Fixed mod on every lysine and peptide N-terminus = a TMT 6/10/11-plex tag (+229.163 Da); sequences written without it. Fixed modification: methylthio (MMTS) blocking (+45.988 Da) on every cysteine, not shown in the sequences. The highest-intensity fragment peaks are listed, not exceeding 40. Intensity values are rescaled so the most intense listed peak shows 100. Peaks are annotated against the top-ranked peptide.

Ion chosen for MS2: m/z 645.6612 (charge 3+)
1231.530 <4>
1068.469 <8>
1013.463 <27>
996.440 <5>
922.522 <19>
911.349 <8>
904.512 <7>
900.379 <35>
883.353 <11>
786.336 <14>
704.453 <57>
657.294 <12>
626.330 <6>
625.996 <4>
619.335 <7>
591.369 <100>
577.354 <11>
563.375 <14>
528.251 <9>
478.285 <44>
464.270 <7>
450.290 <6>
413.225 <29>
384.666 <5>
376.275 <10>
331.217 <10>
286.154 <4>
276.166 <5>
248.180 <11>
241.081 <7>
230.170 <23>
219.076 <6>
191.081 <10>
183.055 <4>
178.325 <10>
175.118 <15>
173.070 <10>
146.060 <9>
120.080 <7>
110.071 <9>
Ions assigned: 175.12 (y1); 276.17 (y2); 413.23 (y3); 528.25 (y4); 657.29 (y5); 786.34 (y6); 900.38 (y7); 1013.46 (y8); 1231.53 (y9); 331.22 (b1); 478.29 (b2); 591.37 (b3); 704.45 (b4); 922.52 (b5); 384.67 (y6-H2O^2); 883.35 (y7-NH3); 996.44 (y8-NH3); 904.51 (b5-H2O); 450.29 (a2); 563.38 (a3); 110.07 (imm H); 120.08 (imm F); 230.17 (whole tag)
Top candidate: TFLIW(+31.99)INEEDHTR - very likely
Modifications: dioxidation on W5
Elemental formula: C84[13C]4H132N21[15N]O27
Precursor error: -6.1 ppm
Protein match: Creatine kinase S-type, mitochondrial (Ckmt2, Q6P8J7)
Taxon: Mus musculus
Order not fixed by the main ion series: none

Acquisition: The sample originates from Mus musculus. Experimental condition: strain: C57BL/6J; material: quadriceps muscle; extract: TiO2 phosphopeptide enrichment (acetyl-lysine flow-through); sex: female; mixed groups: young, aged, aged + Corylin, pooled reference. The peptides result from digestion with trypsin. The data come from Orbitrap Fusion Lumos.